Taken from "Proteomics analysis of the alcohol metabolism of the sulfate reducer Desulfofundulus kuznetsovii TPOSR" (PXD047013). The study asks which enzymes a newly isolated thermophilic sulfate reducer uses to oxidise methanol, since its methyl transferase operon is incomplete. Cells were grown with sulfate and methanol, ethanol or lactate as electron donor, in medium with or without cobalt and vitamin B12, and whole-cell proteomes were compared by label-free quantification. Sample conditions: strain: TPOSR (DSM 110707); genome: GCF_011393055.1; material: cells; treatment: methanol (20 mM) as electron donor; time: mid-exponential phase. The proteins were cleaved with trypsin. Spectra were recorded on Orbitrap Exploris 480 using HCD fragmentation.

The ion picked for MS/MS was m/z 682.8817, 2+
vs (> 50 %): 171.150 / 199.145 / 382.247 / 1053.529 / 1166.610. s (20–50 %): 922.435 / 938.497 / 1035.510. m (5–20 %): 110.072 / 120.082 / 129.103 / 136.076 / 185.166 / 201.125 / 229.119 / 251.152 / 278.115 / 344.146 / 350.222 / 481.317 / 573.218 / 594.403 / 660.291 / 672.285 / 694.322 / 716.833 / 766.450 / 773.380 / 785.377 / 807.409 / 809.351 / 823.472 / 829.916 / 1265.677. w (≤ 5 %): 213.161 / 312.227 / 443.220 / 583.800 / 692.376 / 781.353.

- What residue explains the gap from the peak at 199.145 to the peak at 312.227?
  The match is leucine or isoleucine (L/I): gap 113.082, residue mass 113.084.

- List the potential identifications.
  VVIDDGGDLVHLL 99%

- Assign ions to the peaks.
  immonium H 110.07
a2 171.15
int(VI-28) 185.17
b2 199.15
int(ID-28) 201.13
int(VI) 213.16
int(ID) 229.12
int(HL) 251.15
b3 312.23
int(IDD) 344.15
int(LVH) 350.22
y3 382.25
y4 481.32
y5 594.40
y7 766.45
y8 823.47
y9 938.50
y10-18 1035.51
y10 1053.53
y11 1166.61
y12 1265.68

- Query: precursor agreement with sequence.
  theoretical_mz=682.8746; error=+10.3 ppm.

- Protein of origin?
  Adenosylhomocysteinase (ahcY, A0A6N7IP92, Desulfofundulus thermobenzoicus), residues 121 to 133; the same sequence is also encoded elsewhere (other genes: 1).